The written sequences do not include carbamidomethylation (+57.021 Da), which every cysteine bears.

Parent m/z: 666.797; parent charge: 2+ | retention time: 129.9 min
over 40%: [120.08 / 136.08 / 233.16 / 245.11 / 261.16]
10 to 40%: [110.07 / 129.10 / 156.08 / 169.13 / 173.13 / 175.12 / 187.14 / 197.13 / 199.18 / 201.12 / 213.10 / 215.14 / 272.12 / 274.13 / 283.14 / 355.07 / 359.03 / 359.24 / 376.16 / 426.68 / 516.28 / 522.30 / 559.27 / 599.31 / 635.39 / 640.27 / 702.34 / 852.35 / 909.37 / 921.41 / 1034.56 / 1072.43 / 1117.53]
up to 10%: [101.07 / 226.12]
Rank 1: LFYGPDTYYGH (secure, 99%)
Modifications: none
Monoisotopic mass: 1331.5823 Da
Intensity explained: 52%
Bonds covered: 6 of 10
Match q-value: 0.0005
Precursor neutral mass: 1331.579 Da
Identified fragments:
mz,ion
110.07,Imm-H
120.08,Imm-F
136.08,Imm-Y
156.08,y1
233.16,a2
261.16,b2
376.16,y3
426.68,y7^2+
640.27,y5
852.35,y7
909.37,y8
1072.43,y9

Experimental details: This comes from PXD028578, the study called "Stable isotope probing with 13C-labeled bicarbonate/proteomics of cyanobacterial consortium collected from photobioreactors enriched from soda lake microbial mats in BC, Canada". Organism of origin: Phormidium sp. OSCR. Recorded for this sample: material: cell pellet; treatment: 13C-bicarbonate (2% 13C); setting: stirred photobioreactor, 16:8 h light:dark. enzyme=trypsin. The measurements used Q Exactive as the mass spectrometer and HCD for fragmentation.